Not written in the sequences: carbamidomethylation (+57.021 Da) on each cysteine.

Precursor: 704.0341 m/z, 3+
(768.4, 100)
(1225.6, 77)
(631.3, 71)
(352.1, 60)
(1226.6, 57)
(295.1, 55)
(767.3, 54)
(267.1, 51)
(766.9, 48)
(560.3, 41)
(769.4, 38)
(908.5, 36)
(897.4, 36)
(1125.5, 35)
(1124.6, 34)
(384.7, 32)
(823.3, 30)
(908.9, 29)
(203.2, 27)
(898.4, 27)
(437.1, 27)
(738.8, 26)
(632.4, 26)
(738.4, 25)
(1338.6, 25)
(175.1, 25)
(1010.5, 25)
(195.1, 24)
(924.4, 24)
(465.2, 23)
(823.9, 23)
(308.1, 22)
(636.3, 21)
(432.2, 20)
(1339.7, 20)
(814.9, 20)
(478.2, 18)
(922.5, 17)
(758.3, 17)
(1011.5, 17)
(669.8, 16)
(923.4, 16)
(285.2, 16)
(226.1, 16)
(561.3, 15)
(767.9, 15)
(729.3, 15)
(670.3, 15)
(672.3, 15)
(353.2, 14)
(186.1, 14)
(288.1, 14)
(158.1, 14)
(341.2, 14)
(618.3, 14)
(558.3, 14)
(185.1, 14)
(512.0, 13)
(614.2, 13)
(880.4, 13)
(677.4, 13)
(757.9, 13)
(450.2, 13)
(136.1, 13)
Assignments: y7 (768.4); y11 (1225.6); y6 (631.3); b3 (352.1); y11 M+1 (1226.6); b2 (295.1); a2 (267.1); y14²⁺ (766.9); y5 (560.3); y7 M+1 (769.4); y17²⁺ (908.5); y8 (897.4); y10 (1124.6); y7²⁺ (384.7); y15²⁺ (823.3); a4 (437.1); y13²⁺ (738.8); y6 M+1 (632.4); y12 (1338.6); y1 (175.1); y9 (1010.5); b17-NH3²⁺ or b17-H2O²⁺ (924.4); b4 (465.2); y4 (432.2); y12 M+1 (1339.7); y9 M+1 (1011.5); y12²⁺ (669.8); y5 M+1 (561.3); y13-H2O²⁺ (729.3); b12²⁺ (672.3); b3 M+1 (353.2); y1-NH3 (158.1); y6-NH3 (614.2); y8-NH3 or y16²⁺ (880.4); y14-H2O²⁺ (757.9)
Ranking:
1. M[Oxidation]FGLIGHLTNLEHAQSVAR: 0.99
Intensity explained: 67%; Bonds covered: 15 of 18; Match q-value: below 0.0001; Species: Trichodesmium erythraeum

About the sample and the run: The sample was prepared from Trichodesmium erythraeum IMS101. The sample: strain: IMS101. Proteins were subjected to digestion with trypsin. Analysis was carried out on Orbitrap Fusion. MS2 resolution: low (0.5 m/z tolerance).